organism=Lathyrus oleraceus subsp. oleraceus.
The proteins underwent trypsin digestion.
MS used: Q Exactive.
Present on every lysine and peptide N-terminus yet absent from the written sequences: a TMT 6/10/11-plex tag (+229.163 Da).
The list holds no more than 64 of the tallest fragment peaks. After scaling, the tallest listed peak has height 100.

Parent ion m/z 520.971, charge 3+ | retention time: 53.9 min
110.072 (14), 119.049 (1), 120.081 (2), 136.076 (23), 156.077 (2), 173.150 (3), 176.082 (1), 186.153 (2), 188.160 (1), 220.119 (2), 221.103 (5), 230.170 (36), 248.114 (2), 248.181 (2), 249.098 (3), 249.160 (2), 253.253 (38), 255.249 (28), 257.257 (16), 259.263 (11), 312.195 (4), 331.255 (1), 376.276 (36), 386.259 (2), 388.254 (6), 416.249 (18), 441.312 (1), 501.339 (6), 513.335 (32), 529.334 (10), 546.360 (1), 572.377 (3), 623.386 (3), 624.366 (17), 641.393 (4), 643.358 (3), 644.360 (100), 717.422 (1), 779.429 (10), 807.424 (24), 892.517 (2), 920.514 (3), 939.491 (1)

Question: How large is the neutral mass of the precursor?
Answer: 1559.891 Da, i.e. (m/z − 1.00728) × 3.

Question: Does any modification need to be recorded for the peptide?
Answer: No reportable modification.

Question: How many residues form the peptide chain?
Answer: Residues: 8.

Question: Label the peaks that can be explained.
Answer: y1 376.28, y2 513.34, y3 641.39, b1 416.25, b2 529.33, b3 644.36, b4 807.42, b5 920.51, y3-H2O 623.39, y3-NH3 624.37, a1 388.25, a2 501.34, a4 779.43, a5 892.52, imm. H 110.07, imm. Y 136.08, whole tag 230.17

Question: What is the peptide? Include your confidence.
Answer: WIDYIQHK
Confidence: very high, 99%

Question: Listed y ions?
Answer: y1, y2 and y3.

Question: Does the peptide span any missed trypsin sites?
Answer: No site was missed.